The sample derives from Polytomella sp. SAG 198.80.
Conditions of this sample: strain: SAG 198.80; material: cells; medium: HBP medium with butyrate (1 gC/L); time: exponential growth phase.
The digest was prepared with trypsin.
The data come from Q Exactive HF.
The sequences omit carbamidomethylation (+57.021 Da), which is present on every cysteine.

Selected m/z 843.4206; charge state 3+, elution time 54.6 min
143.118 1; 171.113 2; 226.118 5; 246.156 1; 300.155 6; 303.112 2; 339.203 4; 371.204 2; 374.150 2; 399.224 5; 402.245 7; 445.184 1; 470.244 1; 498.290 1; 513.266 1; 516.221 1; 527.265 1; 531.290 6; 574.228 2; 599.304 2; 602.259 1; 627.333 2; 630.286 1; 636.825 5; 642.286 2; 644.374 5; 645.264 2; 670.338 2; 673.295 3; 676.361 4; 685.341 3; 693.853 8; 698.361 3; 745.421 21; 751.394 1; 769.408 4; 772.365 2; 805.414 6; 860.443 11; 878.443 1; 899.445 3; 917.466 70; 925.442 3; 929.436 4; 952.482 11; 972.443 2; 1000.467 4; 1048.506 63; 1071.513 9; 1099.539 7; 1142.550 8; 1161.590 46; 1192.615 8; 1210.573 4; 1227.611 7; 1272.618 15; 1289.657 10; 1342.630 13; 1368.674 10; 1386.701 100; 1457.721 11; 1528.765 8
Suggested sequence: GLEVVEAACAAAPQLMGDTIEGVAR (prob. 0.99)
Modifications: only the fixed ones; Chemical formula: C106H178N30O37S2; Error: -0.4 ppm; Cleavages seen: 21 of 24; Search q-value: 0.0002; Protein: methylmalonate-semialdehyde dehydrogenase (CoA acylating) (PPAR00522_LOCUS416, A0A7S0UIT6); Measured neutral mass: 2527.240 Da; Residues the ladder does not order: G1-L2, G22-V23, A24-R25
Matched peaks: 143.118: a2, 171.113: b2, 226.118: int PQ, 246.156: y2, 300.155: b3, 303.112: int AAC, 339.203: int PQL, 374.150: int AACA, 399.224: b4, 402.245: y4, 470.244: int PQLM, 498.290: b5, 527.265: int PQLMG, 531.290: y5, 627.333: b6, 642.286: int PQLMGD, 644.374: y6, 685.341: y13-NH3^2, 693.853: y13^2, 698.361: b7, 745.421: y7, 751.394: b8-H2O, 769.408: b8, 860.443: y8, 899.445: y9-H2O, 917.466: y9, 929.436: b9, 1000.467: b10, 1048.506: y10, 1071.513: b11, 1142.550: b12, 1161.590: y11, 1227.611: y24-NH3^2, 1272.618: y12-NH3, 1289.657: y12, 1368.674: y13-H2O, 1386.701: y13, 1457.721: y14, 1528.765: y15